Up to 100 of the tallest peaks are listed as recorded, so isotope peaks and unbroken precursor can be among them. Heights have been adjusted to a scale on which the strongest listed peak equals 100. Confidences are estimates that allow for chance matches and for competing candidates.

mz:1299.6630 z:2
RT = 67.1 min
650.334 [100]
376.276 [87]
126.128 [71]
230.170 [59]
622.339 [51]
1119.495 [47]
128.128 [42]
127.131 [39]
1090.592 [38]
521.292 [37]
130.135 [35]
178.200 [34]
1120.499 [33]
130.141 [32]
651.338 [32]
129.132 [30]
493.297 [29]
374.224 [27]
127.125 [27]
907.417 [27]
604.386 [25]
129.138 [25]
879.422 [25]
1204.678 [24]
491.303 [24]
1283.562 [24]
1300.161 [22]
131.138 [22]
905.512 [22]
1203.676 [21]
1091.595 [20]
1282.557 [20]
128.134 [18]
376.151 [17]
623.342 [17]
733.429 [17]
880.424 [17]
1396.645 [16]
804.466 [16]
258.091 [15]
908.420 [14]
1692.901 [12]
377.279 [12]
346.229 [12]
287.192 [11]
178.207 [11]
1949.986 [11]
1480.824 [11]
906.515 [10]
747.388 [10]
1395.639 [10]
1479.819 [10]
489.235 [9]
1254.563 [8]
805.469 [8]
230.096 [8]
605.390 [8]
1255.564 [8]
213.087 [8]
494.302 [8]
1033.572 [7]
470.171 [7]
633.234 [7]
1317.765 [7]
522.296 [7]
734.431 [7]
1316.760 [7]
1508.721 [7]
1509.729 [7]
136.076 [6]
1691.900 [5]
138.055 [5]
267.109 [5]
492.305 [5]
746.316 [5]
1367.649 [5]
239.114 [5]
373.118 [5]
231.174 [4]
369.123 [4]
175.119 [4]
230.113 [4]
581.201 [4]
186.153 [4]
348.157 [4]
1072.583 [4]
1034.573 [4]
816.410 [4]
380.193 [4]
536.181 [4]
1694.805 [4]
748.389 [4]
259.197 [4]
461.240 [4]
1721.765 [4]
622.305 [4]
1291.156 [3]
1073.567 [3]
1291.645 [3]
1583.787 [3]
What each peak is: 126.128 = tag reporter; 127.125 = tag reporter; 127.131 = tag reporter; 128.128 = tag reporter; 128.134 = tag reporter; 129.132 = tag reporter; 129.138 = tag reporter; 130.135 = tag reporter; 130.141 = tag reporter; 131.138 = tag reporter; 136.076 = immonium Y; 213.087 = int(PD); 230.096 = int(PC[Carbamidomethyl]-CO); 230.113 = int(QT); 230.170 = tag ion; 231.174 = tag ion 13C; 258.091 = int(PC[Carbamidomethyl]); 259.197 = a1; 287.192 = b1; 346.229 = a2; 373.118 = int(C[Carbamidomethyl]PD); 374.224 = b2; 376.151 = int(PDY); 376.276 = y1; 377.279 = y1 13C; 470.171 = int(PC[Carbamidomethyl]PD); 489.235 = int(PDYI); 491.303 = y2; 492.305 = y2 13C; 493.297 = a3; 494.302 = a3 13C; 521.292 = b3; 522.296 = b3 13C; 536.181 = int(C[Carbamidomethyl]PDY); 604.386 = y3; 605.390 = y3 13C; 622.339 = a4; 623.342 = a4 13C; 633.234 = int(PC[Carbamidomethyl]PDY); 650.334 = b4; 651.338 = b4 13C; 733.429 = y4; 734.431 = y4 13C; 746.316 = int(PC[Carbamidomethyl]PDYI); 747.388 = b5; 748.389 = b5 13C; 804.466 = y5; 805.469 = y5 13C; 879.422 = a6; 880.424 = a6 13C; 905.512 = y6; 906.515 = y6 13C; 907.417 = b6; 908.420 = b6 13C; 1033.572 = y7; 1034.573 = y7 13C; 1072.583 = y8-H2O; 1073.567 = y8-NH3; 1090.592 = y8; 1091.595 = y8 13C; 1119.495 = b8; 1120.499 = b8 13C; 1203.676 = y9; 1204.678 = y9 13C; 1254.563 = a9; 1255.564 = a9 13C; 1282.557 = b9; 1283.562 = b9 13C; 1291.156 = prec-NH3²⁺; 1316.760 = y10; 1317.765 = y10 13C; 1367.649 = a10; 1395.639 = b10; 1396.645 = b10 13C; 1479.819 = y11; 1480.824 = y11 13C; 1508.721 = b11; 1509.729 = b11 13C; 1691.900 = y13
Proposed peptide: [TMT6plex]-GSFEPC[Carbamidomethyl]PDYILGQTAEIDK[TMT6plex], confident
Explained intensity: 91% | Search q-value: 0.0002 | Protein match: Leucine-rich repeat flightless-interacting protein 1 (Lrrfip1, Q3UZ39) | Order not fixed by the main ion series: P7-D8

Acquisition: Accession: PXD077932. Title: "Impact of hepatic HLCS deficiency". The biological source of the sample is Mus musculus. The sample: run type: fraction series; material: liver; genotype: Hlcs floxed; time: 24 h fasted; tmt mix: eGFP-injected control and iCre-injected Hlcs liver knockout; fraction: 13. Peptides were produced with trypsin as the protease. Setup: Orbitrap Fusion Lumos, HCD.